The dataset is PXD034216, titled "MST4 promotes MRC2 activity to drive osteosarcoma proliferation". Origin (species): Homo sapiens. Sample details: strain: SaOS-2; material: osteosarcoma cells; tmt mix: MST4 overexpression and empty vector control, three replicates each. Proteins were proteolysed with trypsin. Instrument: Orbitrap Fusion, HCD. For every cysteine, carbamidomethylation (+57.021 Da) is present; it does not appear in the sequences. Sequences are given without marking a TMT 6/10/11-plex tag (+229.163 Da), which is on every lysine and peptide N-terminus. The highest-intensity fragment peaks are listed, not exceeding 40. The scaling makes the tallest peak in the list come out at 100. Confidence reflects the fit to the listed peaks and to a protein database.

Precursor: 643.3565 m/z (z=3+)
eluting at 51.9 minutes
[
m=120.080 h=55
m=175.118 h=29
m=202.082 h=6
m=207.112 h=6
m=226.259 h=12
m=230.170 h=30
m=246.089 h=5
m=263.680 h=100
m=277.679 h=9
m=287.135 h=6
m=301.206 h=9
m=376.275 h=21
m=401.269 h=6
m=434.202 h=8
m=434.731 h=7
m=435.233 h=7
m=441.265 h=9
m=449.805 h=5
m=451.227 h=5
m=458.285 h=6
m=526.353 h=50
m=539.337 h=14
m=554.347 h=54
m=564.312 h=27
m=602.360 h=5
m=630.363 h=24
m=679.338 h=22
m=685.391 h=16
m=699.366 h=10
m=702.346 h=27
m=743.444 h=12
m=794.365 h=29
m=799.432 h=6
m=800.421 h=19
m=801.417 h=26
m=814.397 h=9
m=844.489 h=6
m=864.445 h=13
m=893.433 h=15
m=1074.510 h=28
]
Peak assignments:
| m/z | ion |
|---|---|
| 230.170 | tag ion |
| 301.206 | b(1) |
| 376.275 | y(1) |
| 539.337 | y(2) |
| 630.363 | b(4) |
| 699.366 | y(3) |
| 743.444 | b(5) |
| 800.421 | y(4) |
| 844.489 | b(6) |
Interpretation: ALSELTQGVTCYK
Assignment confidence: very strong, 99%
Modifications: only the fixed ones
Formula: C79[13C]8H144N18[15N]2O26S
Precursor mass error: -0.7 ppm
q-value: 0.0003
Protein: Kinesin-like protein KIF20B (KIF20B, Q96Q89)
Location: 1148-1160
Measured neutral mass: 1927.048 Da